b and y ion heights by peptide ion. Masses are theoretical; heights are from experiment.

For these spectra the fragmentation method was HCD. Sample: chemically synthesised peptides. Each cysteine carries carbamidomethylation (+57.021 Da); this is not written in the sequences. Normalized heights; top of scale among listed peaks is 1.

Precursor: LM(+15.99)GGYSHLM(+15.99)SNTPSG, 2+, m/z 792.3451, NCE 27
• (163.071 0.03) "y2"
• (260.124 1.00) "y3"
• (261.127 0.14) "b2"
• (318.148 0.02) "b3"
• (361.172 0.11) "y4"
• (538.233 0.01) "b5"
• (562.247 0.01) "y6"
• (612.263 0.04) "b11 2+"
• (662.787 0.10) "b12 2+"
• (711.313 0.02) "b13 2+"
• (754.829 0.01) "b14 2+"
• (762.324 0.05) "b7"
• (875.408 0.05) "b8"
• (959.425 0.01) "y9"
• (1022.443 0.07) "b9"
• (1046.457 0.04) "y10"
• (1109.475 0.03) "b10"
• (1223.518 0.07) "b11"
• (1323.563 0.08) "y13"
• (1324.566 0.29) "b12"

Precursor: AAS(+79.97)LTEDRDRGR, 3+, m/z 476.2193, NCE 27
• (143.081 0.36) "b2"
• (175.119 0.09) "y1"
• (194.624 0.41) "y3 2+"
• (232.140 0.04) "y2"
• (252.138 0.12) "y4 2+"
• (310.080 0.11) "b3"
• (330.188 1.00) "y5 2+"
• (387.702 0.33) "y6 2+"
• (388.242 0.06) "y3"
• (452.223 0.19) "y7 2+"
• (502.747 0.98) "y8 2+"
• (559.289 0.72) "y9 2+"
• (642.788 0.31) "y10 2+"

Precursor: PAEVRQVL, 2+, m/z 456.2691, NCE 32
• (132.102 0.12) "y1"
• (169.097 0.20) "b2"
• (277.158 0.05) "b5 2+"
• (298.140 0.07) "b3"
• (341.188 0.18) "b6 2+"
• (390.722 0.06) "b7 2+"
• (515.330 0.08) "y4"
• (553.309 0.06) "b5"
• (614.398 0.30) "y5"
• (681.368 0.11) "b6"
• (743.441 0.58) "y6"
• (780.436 0.09) "b7"
• (814.478 1.00) "y7"

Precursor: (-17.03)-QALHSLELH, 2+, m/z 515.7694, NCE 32
• (156.077 1.00) "y1"
• (269.161 0.22) "y2"
• (368.193 0.31) "y6 2+"
• (398.203 0.05) "y3"
• (424.735 0.05) "y7 2+"
• (433.219 0.21) "b4"
• (511.287 0.07) "y4"
• (520.251 0.15) "b5"
• (598.320 0.29) "y5"
• (633.336 0.09) "b6"
• (735.378 0.08) "y6"
• (762.378 0.46) "b7"
• (848.462 0.02) "y7"
• (875.462 0.18) "b8"

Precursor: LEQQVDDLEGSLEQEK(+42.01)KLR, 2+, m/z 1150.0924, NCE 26
• (175.119 0.11) "y1"
• (288.203 0.11) "y2"
• (371.193 0.21) "b3"
• (416.298 0.12) "y3"
• (499.251 0.24) "b4"
• (586.404 0.12) "y4"
• (598.320 0.27) "b5"
• (713.346 0.20) "b6"
• (715.446 0.08) "y5"
• (828.373 0.28) "b7"
• (843.505 0.27) "y6"
• (900.971 0.12) "y15 2+"
• (941.457 0.12) "b8"
• (965.000 0.32) "y16 2+"
• (972.547 0.25) "y7"
• (1029.029 0.72) "y17 2+"
• (1070.500 0.21) "b9"
• (1085.631 0.12) "y8"
• (1093.550 0.11) "y18 2+"
• (1172.663 0.11) "y9"
• (1229.685 1.00) "y10"
• (1358.727 0.48) "y11"
• (1471.812 0.48) "y12"
• (1586.838 0.37) "y13"
• (1701.865 0.46) "y14"
• (1800.934 0.11) "y15"

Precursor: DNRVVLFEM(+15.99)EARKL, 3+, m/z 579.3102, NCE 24
• (132.102 0.50) "y1"
• (260.197 0.14) "y2"
• (292.661 0.07) "b5 2+"
• (349.203 0.18) "b6 2+"
• (382.210 0.68) "y6 2+"
• (416.298 0.07) "y3"
• (422.737 0.11) "b7 2+"
• (446.731 0.36) "y7 2+"
• (485.247 0.14) "b4"
• (487.259 0.21) "b8 2+"
• (487.335 0.32) "y4"
• (520.266 0.43) "y8 2+"
• (560.776 0.07) "b9 2+"
• (576.808 0.29) "y9 2+"
• (584.315 0.61) "b5"
• (616.378 0.50) "y5"
• (626.342 0.11) "y10 2+"
• (697.399 1.00) "b6"
• (738.867 0.18) "b12 2+"
• (763.413 0.39) "y6"
• (802.914 0.25) "b13 2+"
• (844.468 0.39) "b7"
• (892.456 0.29) "y7"
• (973.510 0.21) "b8"
• (1039.524 0.11) "y8"

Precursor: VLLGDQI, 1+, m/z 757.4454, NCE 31
• (213.160 1.00) "b2"
• (260.160 0.27) "y2"
• (326.244 0.16) "b3"
• (375.187 0.10) "y3"
• (383.265 0.06) "b4"
• (432.209 0.12) "y4"
• (498.292 0.15) "b5"
• (545.293 0.39) "y5"
• (626.351 0.11) "b6"
• (658.377 0.06) "y6"

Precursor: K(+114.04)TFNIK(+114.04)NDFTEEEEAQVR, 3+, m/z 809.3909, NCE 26
• (175.119 0.13) "y1"
• (274.187 0.12) "y2"
• (344.193 0.19) "b2"
• (402.246 0.17) "y3"
• (473.283 0.35) "y4"
• (480.767 0.06) "b6 2+"
• (491.261 0.16) "b3"
• (495.230 0.02) "y8 2+"
• (537.788 0.05) "b7 2+"
• (545.754 0.06) "y9 2+"
• (595.302 0.21) "b8 2+"
• (602.326 0.40) "y5"
• (605.304 0.15) "b4"
• (619.288 0.13) "y10 2+"
• (668.836 0.20) "b9 2+"
• (718.388 0.53) "b5"
• (719.360 0.30) "b10 2+"
• (731.368 0.66) "y6"
• (733.823 0.05) "y12 2+"
• (783.881 0.18) "b11 2+"
• (848.402 0.13) "b12 2+"
• (854.892 0.31) "y13 2+"
• (860.411 0.83) "y7"
• (911.434 0.15) "y14 2+"
• (912.924 0.10) "b13 2+"
• (960.526 0.18) "b6"
• (968.456 0.16) "y15 2+"
• (977.445 0.07) "b14 2+"
• (989.453 0.86) "y8"
• (1012.963 0.04) "b15 2+"
• (1041.990 0.27) "y16 2+"
• (1074.569 0.08) "b7"
• (1076.993 0.04) "b16 2+"
• (1090.501 1.00) "y9"
• (1092.514 0.12) "y17 2+"
• (1189.596 0.08) "b8"
• (1237.570 0.25) "y10"
• (1336.664 0.07) "b9"
• (1352.596 0.16) "y11"
• (1437.712 0.02) "b10"
• (1466.639 0.13) "y12"

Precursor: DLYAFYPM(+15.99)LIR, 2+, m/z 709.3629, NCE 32
• (175.119 0.13) "y1"
• (229.118 0.67) "b2"
• (288.203 0.05) "y2"
• (323.191 0.15) "y5 2+"
• (392.182 0.69) "b3"
• (401.287 0.03) "y3"
• (404.723 0.05) "y6 2+"
• (463.219 0.29) "b4"
• (548.323 0.03) "y4"
• (610.287 0.06) "b5"
• (645.375 1.00) "y5"
• (808.439 0.70) "y6"
• (955.507 0.85) "y7"
• (1026.544 0.64) "y8"
• (1189.607 0.16) "y9"

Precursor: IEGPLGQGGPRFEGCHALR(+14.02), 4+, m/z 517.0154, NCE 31
• (189.135 0.04) "y1"
• (243.134 0.18) "b2"
• (255.661 0.02) "y4 2+"
• (300.155 0.03) "b3"
• (364.187 0.03) "y6 2+"
• (373.256 0.03) "y3"
• (457.563 0.02) "y12 3+"
• (500.249 0.02) "y13 3+"
• (510.315 0.02) "y4"
• (556.951 0.08) "y15 3+"
• (589.302 0.23) "y16 3+"
• (608.309 0.27) "y17 3+"
• (628.819 0.04) "y10 2+"
• (657.330 0.07) "y11 2+"
• (685.841 0.39) "y12 2+"
• (727.367 0.03) "y6"
• (749.870 0.20) "y13 2+"
• (778.370 1.00) "b15 2+"
• (834.923 0.40) "y15 2+"
• (883.449 0.03) "y16 2+"

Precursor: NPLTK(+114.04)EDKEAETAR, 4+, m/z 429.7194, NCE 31
• (174.106 0.05) "y3 2+"
• (175.119 0.47) "y1"
• (212.103 0.10) "b2"
• (246.156 0.45) "y2"
• (325.187 0.09) "b3"
• (347.204 1.00) "y3"
• (402.714 0.13) "y7 2+"
• (460.228 0.09) "y8 2+"
• (476.246 0.44) "y4"
• (524.749 0.16) "y9 2+"
• (534.609 0.05) "y13 3+"
• (547.283 0.67) "y5"
• (645.818 0.11) "y10 2+"
• (676.326 0.41) "y6"
• (696.342 0.17) "y11 2+"
• (752.884 0.05) "y12 2+"
• (804.421 0.09) "y7"

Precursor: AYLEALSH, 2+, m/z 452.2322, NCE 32
• (156.077 0.88) "y1"
• (235.108 0.59) "b2"
• (243.109 1.00) "y2"
• (335.182 0.02) "y6 2+"
• (348.192 0.04) "b3"
• (356.193 0.23) "y3"
• (427.230 0.49) "y4"
• (477.234 0.03) "b4"
• (556.273 0.55) "y5"
• (669.357 0.59) "y6"
• (832.420 0.04) "y7"

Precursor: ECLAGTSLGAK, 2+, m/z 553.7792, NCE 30
• (147.113 0.05) "y1"
• (218.150 0.02) "y2"
• (275.171 0.14) "y3"
• (290.081 0.32) "b2"
• (388.255 0.06) "y4"
• (403.165 0.06) "b3"
• (475.287 0.11) "y5"
• (489.258 0.02) "y10 2+"
• (576.335 0.13) "y6"
• (633.357 0.84) "y7"
• (704.394 1.00) "y8"
• (817.478 0.54) "y9"

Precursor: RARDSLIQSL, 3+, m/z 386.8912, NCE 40
• (132.102 0.66) "y1"
• (192.627 0.07) "b3 2+"
• (219.134 0.22) "y2"
• (250.140 1.00) "b4 2+"
• (293.656 0.82) "b5 2+"
• (350.198 0.47) "b6 2+"
• (406.741 0.20) "b7 2+"
• (470.770 0.13) "b8 2+"
• (499.274 0.04) "b4"
• (586.306 0.06) "b5"
• (699.390 0.16) "b6"
• (812.474 0.03) "b7"